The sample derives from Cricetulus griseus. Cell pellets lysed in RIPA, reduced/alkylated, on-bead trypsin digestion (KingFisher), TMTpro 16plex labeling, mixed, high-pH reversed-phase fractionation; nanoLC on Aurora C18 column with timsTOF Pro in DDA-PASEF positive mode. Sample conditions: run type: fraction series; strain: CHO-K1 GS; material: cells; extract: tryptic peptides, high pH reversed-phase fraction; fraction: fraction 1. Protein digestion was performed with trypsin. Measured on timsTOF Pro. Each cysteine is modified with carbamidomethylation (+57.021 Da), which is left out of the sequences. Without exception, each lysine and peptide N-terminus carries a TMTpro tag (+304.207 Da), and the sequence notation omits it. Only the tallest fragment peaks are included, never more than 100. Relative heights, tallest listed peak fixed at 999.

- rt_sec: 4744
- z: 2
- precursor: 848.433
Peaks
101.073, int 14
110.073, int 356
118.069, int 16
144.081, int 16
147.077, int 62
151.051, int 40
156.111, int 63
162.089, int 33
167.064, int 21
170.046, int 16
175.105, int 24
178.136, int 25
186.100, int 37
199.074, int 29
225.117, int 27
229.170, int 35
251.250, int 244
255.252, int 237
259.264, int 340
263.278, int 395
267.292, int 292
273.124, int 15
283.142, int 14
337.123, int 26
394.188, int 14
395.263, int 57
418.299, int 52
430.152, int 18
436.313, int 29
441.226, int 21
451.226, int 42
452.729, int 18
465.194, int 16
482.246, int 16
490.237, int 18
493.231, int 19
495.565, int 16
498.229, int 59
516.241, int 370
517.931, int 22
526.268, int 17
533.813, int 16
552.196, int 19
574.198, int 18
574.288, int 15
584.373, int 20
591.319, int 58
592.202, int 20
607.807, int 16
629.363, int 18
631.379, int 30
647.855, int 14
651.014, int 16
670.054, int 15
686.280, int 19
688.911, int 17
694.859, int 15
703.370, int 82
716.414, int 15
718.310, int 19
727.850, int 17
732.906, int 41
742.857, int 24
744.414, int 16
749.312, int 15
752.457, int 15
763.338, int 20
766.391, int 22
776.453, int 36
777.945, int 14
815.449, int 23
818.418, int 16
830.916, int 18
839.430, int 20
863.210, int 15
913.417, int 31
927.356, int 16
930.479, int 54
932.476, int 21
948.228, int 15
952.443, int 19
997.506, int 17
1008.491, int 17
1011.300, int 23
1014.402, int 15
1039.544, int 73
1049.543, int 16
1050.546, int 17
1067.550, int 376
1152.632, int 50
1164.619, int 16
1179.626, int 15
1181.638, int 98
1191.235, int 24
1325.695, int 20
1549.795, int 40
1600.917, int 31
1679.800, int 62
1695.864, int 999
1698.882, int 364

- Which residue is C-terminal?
  Glutamine [Q].

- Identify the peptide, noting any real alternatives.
  LPDNADHIPQGSQ, probability 98%

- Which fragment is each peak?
  y1 (147.077), y5 (516.241), y7 (766.391), y9 (952.443), b1 (418.299), b4 (744.414), b5 (815.449), b6 (930.479), b7 (1067.550), b10++ (703.370), b12 (1549.795), y3-H2O (273.124), y5-H2O (498.229), b7-H2O (1049.543), b10-NH3++ (694.859), a7 (1039.544), precursor-H2O++ (839.430), precursor (1695.864), PQG internal (283.142), H immonium (110.073), b7-H2O isotope (1050.546)

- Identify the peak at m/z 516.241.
  The peak at m/z 516.241 belongs to y5, i.e. the last 5 residues (PQGSQ), charge 1+.

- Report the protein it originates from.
  Ecdysoneless cell cycle regulator (Ecd, G3I2P4), residues 628 to 640.

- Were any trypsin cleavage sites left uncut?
  Missed sites: 0.